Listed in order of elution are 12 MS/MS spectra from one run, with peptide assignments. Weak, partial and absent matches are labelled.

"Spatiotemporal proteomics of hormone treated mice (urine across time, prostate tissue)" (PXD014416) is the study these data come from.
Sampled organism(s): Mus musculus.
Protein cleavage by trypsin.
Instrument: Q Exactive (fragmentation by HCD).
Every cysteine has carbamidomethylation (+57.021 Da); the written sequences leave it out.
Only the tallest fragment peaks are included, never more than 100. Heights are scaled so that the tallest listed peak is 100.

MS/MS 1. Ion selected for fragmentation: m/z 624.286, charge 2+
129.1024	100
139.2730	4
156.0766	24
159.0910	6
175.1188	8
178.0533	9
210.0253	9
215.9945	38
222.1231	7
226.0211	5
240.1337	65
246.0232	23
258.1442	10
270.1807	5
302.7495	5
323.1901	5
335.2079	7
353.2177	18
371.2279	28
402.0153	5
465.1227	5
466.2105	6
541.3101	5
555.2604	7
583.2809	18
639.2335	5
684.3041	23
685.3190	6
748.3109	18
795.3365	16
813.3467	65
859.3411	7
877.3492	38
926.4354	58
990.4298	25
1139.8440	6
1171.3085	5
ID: EKIEEH[Oxidation]GSM[Oxidation]R [0.70]
Fragment ions: 175.1188 [y1], 466.2105 [y4], 748.3109 [y6], 877.3492 [y7], 990.4298 [y8], 258.1442 [b2], 371.2279 [b3], 926.4354 [b8], 555.2604 [y5-CH4SO], 684.3041 [y6-CH4SO], 813.3467 [y7-CH4SO], 859.3411 [y7-H2O], 240.1337 [b2-H2O], 353.2177 [b3-H2O]

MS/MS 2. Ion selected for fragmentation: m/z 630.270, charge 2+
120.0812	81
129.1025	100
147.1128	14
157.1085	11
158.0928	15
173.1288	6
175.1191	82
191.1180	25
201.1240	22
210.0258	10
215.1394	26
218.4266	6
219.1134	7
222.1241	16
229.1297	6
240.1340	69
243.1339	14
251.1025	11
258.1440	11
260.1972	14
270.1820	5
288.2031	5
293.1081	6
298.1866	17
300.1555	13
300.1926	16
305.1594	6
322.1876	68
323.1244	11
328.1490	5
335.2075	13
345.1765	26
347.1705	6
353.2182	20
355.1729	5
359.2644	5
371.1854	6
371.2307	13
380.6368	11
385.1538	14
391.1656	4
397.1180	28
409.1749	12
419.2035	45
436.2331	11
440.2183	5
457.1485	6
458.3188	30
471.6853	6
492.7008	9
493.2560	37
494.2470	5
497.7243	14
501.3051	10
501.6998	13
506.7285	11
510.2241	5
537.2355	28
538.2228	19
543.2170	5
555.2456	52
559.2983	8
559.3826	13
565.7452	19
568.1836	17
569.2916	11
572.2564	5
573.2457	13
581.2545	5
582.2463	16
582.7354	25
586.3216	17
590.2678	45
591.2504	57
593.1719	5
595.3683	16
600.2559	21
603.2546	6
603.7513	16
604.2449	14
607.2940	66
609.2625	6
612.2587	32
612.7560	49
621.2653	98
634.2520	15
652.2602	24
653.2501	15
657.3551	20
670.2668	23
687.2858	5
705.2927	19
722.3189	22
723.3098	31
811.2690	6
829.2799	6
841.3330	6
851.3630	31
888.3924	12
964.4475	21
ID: no reliable match

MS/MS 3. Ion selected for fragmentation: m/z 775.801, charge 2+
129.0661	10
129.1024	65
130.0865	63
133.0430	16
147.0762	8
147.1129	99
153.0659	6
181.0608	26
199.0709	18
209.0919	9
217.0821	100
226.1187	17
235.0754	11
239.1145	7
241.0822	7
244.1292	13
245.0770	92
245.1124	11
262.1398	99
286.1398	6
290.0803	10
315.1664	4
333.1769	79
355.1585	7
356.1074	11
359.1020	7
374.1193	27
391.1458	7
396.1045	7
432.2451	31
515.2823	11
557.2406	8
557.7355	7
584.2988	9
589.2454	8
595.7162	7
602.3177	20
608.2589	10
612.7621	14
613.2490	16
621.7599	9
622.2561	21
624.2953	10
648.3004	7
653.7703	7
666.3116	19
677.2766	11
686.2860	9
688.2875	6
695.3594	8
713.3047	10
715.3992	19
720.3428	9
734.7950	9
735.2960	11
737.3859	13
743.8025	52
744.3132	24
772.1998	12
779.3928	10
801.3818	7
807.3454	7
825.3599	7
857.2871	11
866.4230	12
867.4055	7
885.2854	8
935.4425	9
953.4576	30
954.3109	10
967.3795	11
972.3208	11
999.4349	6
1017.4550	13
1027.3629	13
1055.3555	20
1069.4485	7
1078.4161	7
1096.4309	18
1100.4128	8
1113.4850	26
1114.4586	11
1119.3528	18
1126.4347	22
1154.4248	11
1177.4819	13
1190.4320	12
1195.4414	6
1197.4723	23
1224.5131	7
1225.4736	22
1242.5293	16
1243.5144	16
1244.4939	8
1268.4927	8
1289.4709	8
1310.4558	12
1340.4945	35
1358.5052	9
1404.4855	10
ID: DEECSELSM[Oxidation]VADK and a sodium ion in place of a proton (+21.982 Da), position not fixed by the fragments [0.90]
Fragment ions: 147.1129 [y1], 262.1398 [y2], 333.1769 [y3], 432.2451 [y4], 666.3116 [y6], 779.3928 [y7], 1017.4550 [y9], 1177.4819 [y10], 589.2454 [y10++], 653.7703 [y11++], 245.0770 [b2], 374.1193 [b3], 772.1998 [b6], 885.2854 [b7], 972.3208 [b8], 1119.3528 [b9], 1289.4709 [b11], 1404.4855 [b12], 129.1024 [y1-H2O], 130.0865 [y1-NH3], 244.1292 [y2-H2O], 245.1124 [y2-NH3], 315.1664 [y3-H2O], 515.2823 [y5-CH4SO], 602.3177 [y6-CH4SO], 648.3004 [y6-H2O], 715.3992 [y7-CH4SO], 866.4230 [y8-CH4SO], 953.4576 [y9-CH4SO], 999.4349 [y9-H2O], 1113.4850 [y10-CH4SO], 1242.5293 [y11-CH4SO], 356.1074 [b3-H2O], 954.3109 [b8-H2O], 1055.3555 [b9-CH4SO], 1154.4248 [b10-CH4SO], 1340.4945 [b12-CH4SO], 217.0821 [a2], 743.8025 [p-CH4SO++], 235.0754 [SM[Oxidation] internal], 286.1398 [VAD internal], 290.0803 [EC internal], 133.0430 [immonium C(cam)]

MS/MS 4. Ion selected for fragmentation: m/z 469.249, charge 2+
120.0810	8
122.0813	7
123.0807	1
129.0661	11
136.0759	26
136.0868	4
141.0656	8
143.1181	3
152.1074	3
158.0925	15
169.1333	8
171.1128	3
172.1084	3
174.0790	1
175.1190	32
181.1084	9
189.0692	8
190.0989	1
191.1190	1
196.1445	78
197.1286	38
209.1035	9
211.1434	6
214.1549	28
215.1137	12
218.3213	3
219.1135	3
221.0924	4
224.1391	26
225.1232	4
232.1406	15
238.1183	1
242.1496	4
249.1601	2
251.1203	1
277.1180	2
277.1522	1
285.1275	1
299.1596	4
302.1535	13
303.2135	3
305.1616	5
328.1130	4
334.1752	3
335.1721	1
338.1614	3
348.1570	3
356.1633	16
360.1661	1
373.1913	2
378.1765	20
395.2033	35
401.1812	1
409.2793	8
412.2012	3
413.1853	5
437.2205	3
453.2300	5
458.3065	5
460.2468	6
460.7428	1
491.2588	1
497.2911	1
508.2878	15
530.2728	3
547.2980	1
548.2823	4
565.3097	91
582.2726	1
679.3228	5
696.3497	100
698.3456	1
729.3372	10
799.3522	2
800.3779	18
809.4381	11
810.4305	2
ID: QLMGLYGR [0.99]
Calculated mass: 936.4851 Da
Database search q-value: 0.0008
Order not shown by the fragments: none
Fragment ions: 175.1190 [y1], 232.1406 [y2], 395.2033 [y3], 508.2878 [y4], 565.3097 [y5], 696.3497 [y6], 809.4381 [y7], 242.1496 [b2], 373.1913 [b3], 158.0925 [y1-NH3], 215.1137 [y2-NH3], 378.1765 [y3-NH3], 491.2588 [y4-NH3], 548.2823 [y5-NH3], 679.3228 [y6-NH3], 224.1391 [b2-H2O], 225.1232 [b2-NH3], 356.1633 [b3-NH3], 412.2012 [b4-H2O], 413.1853 [b4-NH3], 214.1549 [a2], 460.2468 [p-H2O++], 143.1181 [GL-CO internal], 171.1128 [GL internal], 189.0692 [MG internal], 221.0924 [YG internal], 249.1601 [LY-CO internal], 277.1522 [LY internal], 302.1535 [LMG internal], 334.1752 [GLY internal], 136.0759 [immonium Y]

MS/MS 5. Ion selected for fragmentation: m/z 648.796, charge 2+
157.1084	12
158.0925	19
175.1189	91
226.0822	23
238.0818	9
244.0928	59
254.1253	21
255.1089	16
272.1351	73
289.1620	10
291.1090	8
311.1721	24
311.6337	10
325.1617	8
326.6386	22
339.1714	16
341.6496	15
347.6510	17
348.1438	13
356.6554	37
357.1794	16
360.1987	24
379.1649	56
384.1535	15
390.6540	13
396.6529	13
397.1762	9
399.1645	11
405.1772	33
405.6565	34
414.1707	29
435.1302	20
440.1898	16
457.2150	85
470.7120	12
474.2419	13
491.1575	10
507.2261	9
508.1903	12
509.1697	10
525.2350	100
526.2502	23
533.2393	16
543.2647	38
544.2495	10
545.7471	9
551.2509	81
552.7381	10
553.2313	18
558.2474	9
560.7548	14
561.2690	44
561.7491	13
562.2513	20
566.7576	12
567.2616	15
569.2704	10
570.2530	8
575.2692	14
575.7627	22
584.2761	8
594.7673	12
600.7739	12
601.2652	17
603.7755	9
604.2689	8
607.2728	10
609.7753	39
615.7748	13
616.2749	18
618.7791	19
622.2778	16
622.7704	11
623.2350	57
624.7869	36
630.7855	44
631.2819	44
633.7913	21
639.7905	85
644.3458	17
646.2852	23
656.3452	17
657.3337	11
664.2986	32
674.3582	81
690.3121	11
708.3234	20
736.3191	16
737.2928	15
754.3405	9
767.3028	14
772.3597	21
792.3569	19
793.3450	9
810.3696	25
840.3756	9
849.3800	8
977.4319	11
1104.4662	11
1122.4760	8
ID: ENIIDLSNANR plus a calcium ion in place of two protons (+37.947 Da), site not determined [0.90]
Fragment ions: 175.1189 [y1], 289.1620 [y2], 360.1987 [y3], 474.2419 [y4], 561.2690 [y5], 674.3582 [y6], 414.1707 [y7++], 470.7120 [y8++], 584.2761 [y10++], 244.0928 [b2], 357.1794 [b3], 623.2350 [b5], 736.3191 [b6], 1122.4760 [b10], 157.1084 [y1-H2O], 158.0925 [y1-NH3], 272.1351 [y2-NH3], 457.2150 [y4-NH3], 543.2647 [y5-H2O], 544.2495 [y5-NH3], 656.3452 [y6-H2O], 657.3337 [y6-NH3], 405.6565 [y7-NH3++], 575.2692 [y10-H2O++], 575.7627 [y10-NH3++], 226.0822 [b2-H2O], 1104.4662 [b10-H2O], 708.3234 [a6], 639.7905 [p-H2O++]

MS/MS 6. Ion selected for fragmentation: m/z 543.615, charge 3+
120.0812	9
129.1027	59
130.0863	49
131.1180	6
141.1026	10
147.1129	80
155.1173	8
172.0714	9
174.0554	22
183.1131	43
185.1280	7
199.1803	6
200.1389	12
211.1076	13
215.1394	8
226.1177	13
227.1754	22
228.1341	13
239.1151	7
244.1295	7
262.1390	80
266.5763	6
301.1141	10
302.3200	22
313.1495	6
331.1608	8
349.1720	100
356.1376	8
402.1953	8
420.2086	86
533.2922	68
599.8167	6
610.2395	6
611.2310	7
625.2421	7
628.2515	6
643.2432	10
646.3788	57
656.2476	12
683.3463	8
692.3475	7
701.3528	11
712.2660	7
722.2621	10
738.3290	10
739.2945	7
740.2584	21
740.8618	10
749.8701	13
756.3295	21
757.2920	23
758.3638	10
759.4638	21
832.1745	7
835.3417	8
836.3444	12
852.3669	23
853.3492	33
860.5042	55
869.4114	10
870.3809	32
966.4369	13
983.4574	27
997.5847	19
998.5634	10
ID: INGEW[Dioxidation]HTIILASDK [0.85]
Calculated mass: 1627.8206 Da
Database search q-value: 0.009
Order not shown by the fragments: I1-N2, G3-H6
Fragment ions: 147.1129 [y1], 262.1390 [y2], 349.1720 [y3], 420.2086 [y4], 533.2922 [y5], 646.3788 [y6], 759.4638 [y7], 860.5042 [y8], 701.3528 [y12++], 228.1341 [b2], 870.3809 [b7], 983.4574 [b8], 129.1027 [y1-H2O], 130.0863 [y1-NH3], 244.1295 [y2-H2O], 331.1608 [y3-H2O], 402.1953 [y4-H2O], 692.3475 [y12-H2O++], 749.8701 [y13-NH3++], 211.1076 [b2-NH3], 852.3669 [b7-H2O], 853.3492 [b7-NH3], 966.4369 [b8-NH3], 200.1389 [a2], 172.0714 [NG internal], 185.1280 [LA internal], 199.1803 [II-CO internal], 215.1394 [TI internal], 227.1754 [II internal], 239.1151 [HT internal], 301.1141 [NGE internal], 356.1376 [W[Dioxidation]H internal]

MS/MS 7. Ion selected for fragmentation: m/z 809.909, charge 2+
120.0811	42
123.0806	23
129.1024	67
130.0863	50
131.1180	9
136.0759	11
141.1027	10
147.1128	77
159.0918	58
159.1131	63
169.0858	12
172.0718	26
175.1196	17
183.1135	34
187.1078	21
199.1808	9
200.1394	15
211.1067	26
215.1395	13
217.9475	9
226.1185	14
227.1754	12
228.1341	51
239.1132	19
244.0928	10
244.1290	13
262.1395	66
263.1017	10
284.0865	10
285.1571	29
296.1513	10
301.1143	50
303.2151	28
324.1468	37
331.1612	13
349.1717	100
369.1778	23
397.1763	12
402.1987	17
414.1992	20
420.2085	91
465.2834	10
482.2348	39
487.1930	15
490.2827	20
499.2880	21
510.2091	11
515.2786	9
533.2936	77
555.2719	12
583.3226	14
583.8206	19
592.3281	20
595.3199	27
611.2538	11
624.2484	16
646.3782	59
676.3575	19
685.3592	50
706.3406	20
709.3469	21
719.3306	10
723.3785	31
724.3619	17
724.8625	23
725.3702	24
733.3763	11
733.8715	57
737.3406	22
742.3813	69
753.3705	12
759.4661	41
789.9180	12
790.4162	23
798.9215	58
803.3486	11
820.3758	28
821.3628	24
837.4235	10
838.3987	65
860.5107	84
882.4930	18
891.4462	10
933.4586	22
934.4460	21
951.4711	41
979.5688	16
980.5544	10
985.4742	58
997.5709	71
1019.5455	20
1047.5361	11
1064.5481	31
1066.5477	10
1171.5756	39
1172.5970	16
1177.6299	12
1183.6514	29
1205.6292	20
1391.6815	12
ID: no peptide assigned

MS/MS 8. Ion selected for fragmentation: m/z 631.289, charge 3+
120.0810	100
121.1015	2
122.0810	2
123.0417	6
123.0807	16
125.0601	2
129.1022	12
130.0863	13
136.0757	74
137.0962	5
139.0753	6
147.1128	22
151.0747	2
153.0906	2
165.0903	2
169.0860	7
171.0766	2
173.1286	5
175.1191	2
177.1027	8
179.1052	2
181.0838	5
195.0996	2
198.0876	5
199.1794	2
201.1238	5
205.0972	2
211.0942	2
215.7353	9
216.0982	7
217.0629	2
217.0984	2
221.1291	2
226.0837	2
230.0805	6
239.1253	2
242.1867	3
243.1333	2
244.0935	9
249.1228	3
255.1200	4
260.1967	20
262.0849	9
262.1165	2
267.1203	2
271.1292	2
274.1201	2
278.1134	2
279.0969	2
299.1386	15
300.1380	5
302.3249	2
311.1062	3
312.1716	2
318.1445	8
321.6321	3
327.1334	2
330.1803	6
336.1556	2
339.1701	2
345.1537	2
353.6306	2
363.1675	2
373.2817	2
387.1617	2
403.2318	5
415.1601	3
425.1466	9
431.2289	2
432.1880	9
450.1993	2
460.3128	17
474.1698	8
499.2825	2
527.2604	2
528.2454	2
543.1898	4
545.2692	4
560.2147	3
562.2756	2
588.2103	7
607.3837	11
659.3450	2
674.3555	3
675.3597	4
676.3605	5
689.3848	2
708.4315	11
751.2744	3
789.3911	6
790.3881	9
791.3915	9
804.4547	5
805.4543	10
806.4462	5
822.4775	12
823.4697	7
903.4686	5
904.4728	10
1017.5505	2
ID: YYM[Oxidation]NYDGFNTFSILK [0.99]
Calculated mass: 1890.8498 Da
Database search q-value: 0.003
Order not shown by the fragments: D6-F8
Fragment ions: 147.1128 [y1], 260.1967 [y2], 373.2817 [y3], 460.3128 [y4], 607.3837 [y5], 708.4315 [y6], 822.4775 [y7], 327.1334 [b2], 474.1698 [b3], 588.2103 [b4], 751.2744 [b5], 129.1022 [y1-H2O], 130.0863 [y1-NH3], 242.1867 [y2-H2O], 804.4547 [y7-H2O], 805.4543 [y7-NH3], 403.2318 [y7-NH3++], 299.1386 [a2], 560.2147 [a4], 173.1286 [SI-CO internal], 177.1027 [GF-CO internal], 198.0876 [NT-H2O internal], 201.1238 [SI internal], 205.0972 [GF internal], 216.0982 [NT internal], 221.1291 [TF-CO internal], 249.1228 [TF internal], 262.0849 [M[Oxidation]N internal], 262.1165 [FN internal], 278.1134 [NY internal], 279.0969 [YD internal], 311.1062 [YM[Oxidation] internal], 318.1445 [TFS-H2O internal], 336.1556 [TFS internal], 345.1537 [FNT-H2O internal], 363.1675 [FNT internal], 425.1466 [YM[Oxidation]N internal], 450.1993 [NTFS internal], 120.0810 [immonium F], 136.0757 [immonium Y]

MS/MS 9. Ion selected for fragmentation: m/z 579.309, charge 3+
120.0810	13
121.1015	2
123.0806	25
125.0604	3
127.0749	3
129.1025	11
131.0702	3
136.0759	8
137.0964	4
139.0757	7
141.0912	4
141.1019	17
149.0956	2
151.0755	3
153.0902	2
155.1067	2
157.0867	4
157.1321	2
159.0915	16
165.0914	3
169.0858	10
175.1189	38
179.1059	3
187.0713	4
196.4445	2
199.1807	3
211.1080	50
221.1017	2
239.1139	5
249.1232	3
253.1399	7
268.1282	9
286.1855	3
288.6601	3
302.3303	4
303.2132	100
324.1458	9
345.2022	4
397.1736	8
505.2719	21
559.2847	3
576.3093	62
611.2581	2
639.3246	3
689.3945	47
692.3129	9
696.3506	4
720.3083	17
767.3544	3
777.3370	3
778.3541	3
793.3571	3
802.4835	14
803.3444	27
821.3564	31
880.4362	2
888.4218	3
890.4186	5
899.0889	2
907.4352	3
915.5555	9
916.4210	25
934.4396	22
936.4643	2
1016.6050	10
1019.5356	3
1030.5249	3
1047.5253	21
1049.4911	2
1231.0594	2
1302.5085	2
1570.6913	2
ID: IN[Ammonia-loss]GEWHTIILASDKR [0.75]
Fragment ions: 175.1189 [y1], 303.2132 [y2], 505.2719 [y4], 253.1399 [y4++], 576.3093 [y5], 288.6601 [y5++], 689.3945 [y6], 345.2022 [y6++], 802.4835 [y7], 915.5555 [y8], 1016.6050 [y9], 211.1080 [b2], 268.1282 [b3], 397.1736 [b4], 720.3083 [b6], 821.3564 [b7], 934.4396 [b8], 1047.5253 [b9], 286.1855 [y2-NH3], 559.2847 [y5-NH3], 803.3444 [b7-H2O], 916.4210 [b8-H2O], 692.3129 [a6], 793.3571 [a7], 1019.5356 [a9], 187.0713 [GE internal], 221.1017 [HT-H2O internal], 239.1139 [HT internal], 324.1458 [WH internal], 159.0915 [immonium W]

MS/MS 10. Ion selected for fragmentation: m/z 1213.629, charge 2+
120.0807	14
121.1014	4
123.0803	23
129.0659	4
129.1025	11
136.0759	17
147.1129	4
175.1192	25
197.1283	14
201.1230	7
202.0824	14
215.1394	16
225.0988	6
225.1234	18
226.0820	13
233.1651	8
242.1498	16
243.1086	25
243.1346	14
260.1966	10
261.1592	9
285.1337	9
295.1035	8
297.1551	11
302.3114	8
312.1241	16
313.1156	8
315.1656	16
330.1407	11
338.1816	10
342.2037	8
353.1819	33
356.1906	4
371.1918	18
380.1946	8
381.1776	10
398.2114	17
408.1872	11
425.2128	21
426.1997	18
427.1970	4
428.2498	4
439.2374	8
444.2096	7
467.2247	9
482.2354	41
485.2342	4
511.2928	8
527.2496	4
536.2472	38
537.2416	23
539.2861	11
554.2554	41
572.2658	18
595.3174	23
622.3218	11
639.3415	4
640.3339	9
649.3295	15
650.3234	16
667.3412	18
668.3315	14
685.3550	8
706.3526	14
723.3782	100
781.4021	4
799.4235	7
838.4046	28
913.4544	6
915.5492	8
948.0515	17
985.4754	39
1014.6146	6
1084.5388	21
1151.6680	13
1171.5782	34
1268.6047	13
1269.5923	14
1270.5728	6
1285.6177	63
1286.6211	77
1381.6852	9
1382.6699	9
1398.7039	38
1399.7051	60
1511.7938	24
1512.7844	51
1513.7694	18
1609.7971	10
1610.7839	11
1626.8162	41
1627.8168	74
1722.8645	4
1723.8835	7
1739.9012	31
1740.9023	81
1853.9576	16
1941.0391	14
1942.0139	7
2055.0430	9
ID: ELQNSIIDLLNSVFDQLGSYR selected as M+2 [0.95]
Calculated mass: 2423.2333 Da
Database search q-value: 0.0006
Order not shown by the fragments: E1-L2
Fragment ions: 175.1192 [y1], 338.1816 [y2], 425.2128 [y3], 482.2354 [y4], 595.3174 [y5], 723.3782 [y6], 838.4046 [y7], 985.4754 [y8], 1084.5388 [y9], 1171.5782 [y10], 1285.6177 [y11], 1398.7039 [y12], 1511.7938 [y13], 1626.8162 [y14], 1739.9012 [y15], 243.1346 [b2], 371.1918 [b3], 485.2342 [b4], 572.2658 [b5], 685.3550 [b6], 913.4544 [b8], 408.1872 [y3-NH3], 706.3526 [y6-NH3], 1268.6047 [y11-NH3], 1381.6852 [y12-NH3], 1609.7971 [y14-NH3], 1722.8645 [y15-NH3], 225.1234 [b2-H2O], 353.1819 [b3-H2O], 467.2247 [b4-H2O], 554.2554 [b5-H2O], 667.3412 [b6-H2O], 668.3315 [b6-NH3], 781.4021 [b7-NH3], 215.1394 [a2], 201.1230 [SI internal], 202.0824 [NS internal], 242.1498 [LQ internal], 243.1086 [QN internal], 297.1551 [NSI-H2O internal], 315.1656 [NSI internal], 330.1407 [QNS internal], 342.2037 [IID internal], 356.1906 [LQN internal], 428.2498 [NSII internal], 120.0807 [immonium F], 136.0759 [immonium Y], 1286.6211 [y11 isotope], 1399.7051 [y12 isotope], 1512.7844 [y13 isotope], 1627.8168 [y14 isotope], 1740.9023 [y15 isotope]

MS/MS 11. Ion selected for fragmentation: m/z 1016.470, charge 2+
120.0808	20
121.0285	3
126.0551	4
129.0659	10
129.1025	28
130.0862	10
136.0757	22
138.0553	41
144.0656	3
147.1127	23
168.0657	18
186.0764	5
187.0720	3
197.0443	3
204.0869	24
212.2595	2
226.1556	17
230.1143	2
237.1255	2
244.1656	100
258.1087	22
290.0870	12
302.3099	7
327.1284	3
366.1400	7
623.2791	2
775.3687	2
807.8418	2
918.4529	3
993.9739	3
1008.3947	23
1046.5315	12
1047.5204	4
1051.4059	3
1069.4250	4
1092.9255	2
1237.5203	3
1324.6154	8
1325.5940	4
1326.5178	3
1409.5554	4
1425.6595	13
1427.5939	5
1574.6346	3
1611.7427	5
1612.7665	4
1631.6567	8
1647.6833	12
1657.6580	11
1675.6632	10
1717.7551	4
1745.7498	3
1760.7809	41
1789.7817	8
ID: AGEYSVTYDGFNTFTIPK with a sodium ion in place of a proton (+21.982 Da); the site is not settled [0.90]
Fragment ions: 147.1127 [y1], 244.1656 [y2], 1324.6154 [y11], 1425.6595 [y12], 1611.7427 [y14], 129.0659 [b2], 258.1087 [b3], 1008.3947 [b9], 1326.5178 [b12], 1427.5939 [b13], 1574.6346 [b14], 1675.6632 [b15], 129.1025 [y1-H2O], 130.0862 [y1-NH3], 226.1556 [y2-H2O], 1409.5554 [b13-H2O], 1657.6580 [b15-H2O], 230.1143 [a3], 1647.6833 [a15], 187.0720 [GE internal], 120.0808 [immonium F], 136.0757 [immonium Y]

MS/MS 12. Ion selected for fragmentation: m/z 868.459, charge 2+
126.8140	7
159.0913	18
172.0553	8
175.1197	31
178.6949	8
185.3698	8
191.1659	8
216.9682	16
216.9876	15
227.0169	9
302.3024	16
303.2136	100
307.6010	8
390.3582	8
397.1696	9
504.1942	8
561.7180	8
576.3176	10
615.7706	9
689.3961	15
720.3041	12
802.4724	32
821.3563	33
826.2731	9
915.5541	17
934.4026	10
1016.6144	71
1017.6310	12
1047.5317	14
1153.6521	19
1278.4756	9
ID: IN[Ammonia-loss]GEWHTIILASDKR [0.70]
Fragment ions: 175.1197 [y1], 303.2136 [y2], 576.3176 [y5], 689.3961 [y6], 802.4724 [y7], 915.5541 [y8], 1016.6144 [y9], 1153.6521 [y10], 397.1696 [b4], 720.3041 [b6], 821.3563 [b7], 1047.5317 [b9], 159.0913 [immonium W]